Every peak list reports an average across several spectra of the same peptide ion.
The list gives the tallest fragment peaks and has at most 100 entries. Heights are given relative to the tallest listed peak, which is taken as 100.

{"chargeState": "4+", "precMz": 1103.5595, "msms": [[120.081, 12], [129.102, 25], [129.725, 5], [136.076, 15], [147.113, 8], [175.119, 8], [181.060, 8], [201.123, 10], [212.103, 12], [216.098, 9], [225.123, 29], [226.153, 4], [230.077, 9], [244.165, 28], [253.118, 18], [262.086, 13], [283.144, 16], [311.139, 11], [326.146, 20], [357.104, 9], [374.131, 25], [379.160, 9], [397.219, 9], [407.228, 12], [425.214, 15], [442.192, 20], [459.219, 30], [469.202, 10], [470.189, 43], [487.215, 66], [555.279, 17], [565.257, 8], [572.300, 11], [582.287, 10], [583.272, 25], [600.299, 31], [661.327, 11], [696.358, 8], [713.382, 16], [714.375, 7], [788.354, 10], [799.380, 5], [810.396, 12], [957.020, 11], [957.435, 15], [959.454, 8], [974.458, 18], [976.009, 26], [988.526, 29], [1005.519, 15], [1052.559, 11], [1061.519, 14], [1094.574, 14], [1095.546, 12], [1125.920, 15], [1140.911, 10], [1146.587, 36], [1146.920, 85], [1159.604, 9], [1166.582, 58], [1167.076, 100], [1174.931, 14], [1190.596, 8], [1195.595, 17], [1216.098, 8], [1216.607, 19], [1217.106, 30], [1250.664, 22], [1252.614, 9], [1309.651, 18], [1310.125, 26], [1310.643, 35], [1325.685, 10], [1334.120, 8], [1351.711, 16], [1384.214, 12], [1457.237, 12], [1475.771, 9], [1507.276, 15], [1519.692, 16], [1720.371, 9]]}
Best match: SGDNIILNM[+15.9949]PNNVTFDSSSATLKPAGANTLTGVAM[+15.9949]VLKEYPK
Est. probability: 0.90
PTMs: oxidation on M9 and oxidation on M35; Formula: C191H312N50O65S2; Monoisotopic mass: 4410.2087 Da; Protein match: Probable lipoprotein YiaD (yiaD, P37665); Location: 102-143; Protein's organism: Escherichia coli; Stretches of unproven order: S1-N4, P10-V13, T14-D16, S17-L22, P24-L30, G32-V33, A34-E39
Fragment ions: 120.081 -> imm F; 129.102 -> y_1-H2O; 136.076 -> imm Y; 147.113 -> y_1; 226.153 -> y_2-H2O; 244.165 -> y_2; 326.146 -> internal PNN; 357.104 -> b_4-NH3; 374.131 -> b_4; 407.228 -> y_3; 425.214 -> internal PNNV; 459.219 -> a_5; 469.202 -> b_5-H2O; 470.189 -> b_5-NH3; 487.215 -> b_5; 572.300 -> a_6; 582.287 -> b_6-H2O; 583.272 -> b_6-NH3; 600.299 -> b_6; 696.358 -> b_7-NH3; 713.382 -> b_7; 714.375 -> b_7 M+1; 810.396 -> b_8-NH3; 957.435 -> b_9-NH3; 974.458 -> b_9; 988.526 -> y_19(2+); 1005.519 -> y_8-H2O; 1052.559 -> y_20(2+); 1094.574 -> y_9; 1146.587 -> y_33(3+); 1146.920 -> y_33(3+) M+1; 1195.595 -> y_34(3+); 1250.664 -> y_11; 1325.685 -> y_26(2+); 1351.711 -> y_12; 1507.276 -> y_29(2+)

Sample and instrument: The sample derives from Escherichia coli. Method used for fragmentation: HCD.